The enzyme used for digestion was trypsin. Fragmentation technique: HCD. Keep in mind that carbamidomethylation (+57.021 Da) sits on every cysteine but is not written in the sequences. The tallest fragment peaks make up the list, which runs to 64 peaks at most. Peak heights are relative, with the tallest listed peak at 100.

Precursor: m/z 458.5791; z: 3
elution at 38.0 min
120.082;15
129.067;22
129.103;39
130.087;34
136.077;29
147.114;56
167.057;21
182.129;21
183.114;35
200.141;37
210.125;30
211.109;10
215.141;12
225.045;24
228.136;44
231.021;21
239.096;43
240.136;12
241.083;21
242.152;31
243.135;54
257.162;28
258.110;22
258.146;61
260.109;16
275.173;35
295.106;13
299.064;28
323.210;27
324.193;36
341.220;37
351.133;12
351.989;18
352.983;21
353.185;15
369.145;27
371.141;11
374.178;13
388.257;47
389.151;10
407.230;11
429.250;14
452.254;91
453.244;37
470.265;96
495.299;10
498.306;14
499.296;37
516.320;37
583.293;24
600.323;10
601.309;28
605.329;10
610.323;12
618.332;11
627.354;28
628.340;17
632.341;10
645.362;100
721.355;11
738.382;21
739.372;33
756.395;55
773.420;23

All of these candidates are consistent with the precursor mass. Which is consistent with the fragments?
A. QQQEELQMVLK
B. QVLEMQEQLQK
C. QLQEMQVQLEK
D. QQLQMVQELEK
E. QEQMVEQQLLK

B
Matched b and y ion counts: 1 for A, 10 for B, 2 for C, 1 for D and 3 for E.

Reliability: near certain, 99%
Fragment matches:
129.103 y1-H2O
130.087 y1-NH3
147.114 y1
200.141 a2
210.125 b2-H2O
211.109 b2-NH3
215.141 int. LE-CO
228.136 b2
242.152 int. QL
243.135 int. LE
257.162 y2-H2O
258.110 int. QE
258.146 y2-NH3
260.109 int. MQ
275.173 y2
323.210 b3-H2O
324.193 b3-NH3
341.220 b3
371.141 int. EMQ-H2O
374.178 int. LEM
388.257 y3
389.151 int. EMQ
452.254 b4-H2O
470.265 b4
498.306 y4-H2O
499.296 y4-NH3
516.320 y4
583.293 b5-H2O
601.309 b5
627.354 y5-H2O
628.340 y5-NH3
645.362 y5
756.395 y6-NH3
773.420 y6